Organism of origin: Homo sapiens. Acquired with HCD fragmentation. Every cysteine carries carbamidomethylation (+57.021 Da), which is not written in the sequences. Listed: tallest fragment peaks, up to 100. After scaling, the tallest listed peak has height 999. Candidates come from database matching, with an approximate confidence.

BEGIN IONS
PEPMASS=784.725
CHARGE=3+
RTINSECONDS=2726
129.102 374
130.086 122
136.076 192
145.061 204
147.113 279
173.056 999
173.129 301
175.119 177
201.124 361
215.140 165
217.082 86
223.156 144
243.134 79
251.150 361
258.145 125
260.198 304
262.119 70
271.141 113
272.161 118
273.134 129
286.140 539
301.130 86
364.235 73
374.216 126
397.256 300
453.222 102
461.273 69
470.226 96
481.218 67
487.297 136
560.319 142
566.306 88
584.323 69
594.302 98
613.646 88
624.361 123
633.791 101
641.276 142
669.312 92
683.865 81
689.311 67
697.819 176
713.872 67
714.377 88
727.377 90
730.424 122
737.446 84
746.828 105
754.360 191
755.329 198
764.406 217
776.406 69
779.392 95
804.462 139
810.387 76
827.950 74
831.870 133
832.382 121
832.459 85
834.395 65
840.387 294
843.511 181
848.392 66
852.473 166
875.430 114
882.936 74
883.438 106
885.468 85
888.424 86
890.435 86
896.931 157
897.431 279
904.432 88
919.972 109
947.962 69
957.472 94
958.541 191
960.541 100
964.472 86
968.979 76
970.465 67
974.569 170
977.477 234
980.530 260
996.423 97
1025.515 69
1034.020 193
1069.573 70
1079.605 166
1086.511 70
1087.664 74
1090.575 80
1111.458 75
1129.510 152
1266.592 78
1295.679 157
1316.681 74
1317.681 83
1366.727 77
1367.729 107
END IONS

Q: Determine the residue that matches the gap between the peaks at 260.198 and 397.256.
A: Subtraction gives 137.058, which matches the residue mass of histidine (H) (137.059).

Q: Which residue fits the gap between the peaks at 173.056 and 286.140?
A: Measured gap 113.084 versus residue mass 113.084: a match to leucine or isoleucine (L/I).

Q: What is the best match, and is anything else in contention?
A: (+43.01)-ELLDSDRQEHQDLGLYHLK
ID confidence: 99%
Could also be: none

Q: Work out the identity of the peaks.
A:
173.056 → b(1)
286.140 → b(2)
129.102 → y(1)-H2O
251.150 → int(HL)
260.198 → y(2)
397.256 → y(3)
840.387 → b(14) 2+
147.113 → y(1)
897.431 → b(15) 2+ isotope
977.477 → y(16) 2+
145.061 → a(1)
755.329 → b(12) 2+
1034.020 → y(17) 2+
136.076 → imm(Y)
958.541 → y(8)
843.511 → y(7)
697.819 → b(11) 2+
896.931 → b(15) 2+
1129.510 → b(9)
223.156 → int(HL-CO)
560.319 → y(4)
831.870 → b(14)-NH3 2+
273.134 → int(YH-CO)
258.145 → a(2)
130.086 → y(1)-NH3
730.424 → y(6)
746.828 → b(12)-NH3 2+
633.791 → b(10) 2+
727.377 → y(18) 3+
301.130 → int(YH)
1069.573 → y(9)-NH3
1025.515 → y(17)-NH3 2+
689.311 → b(11)-NH3 2+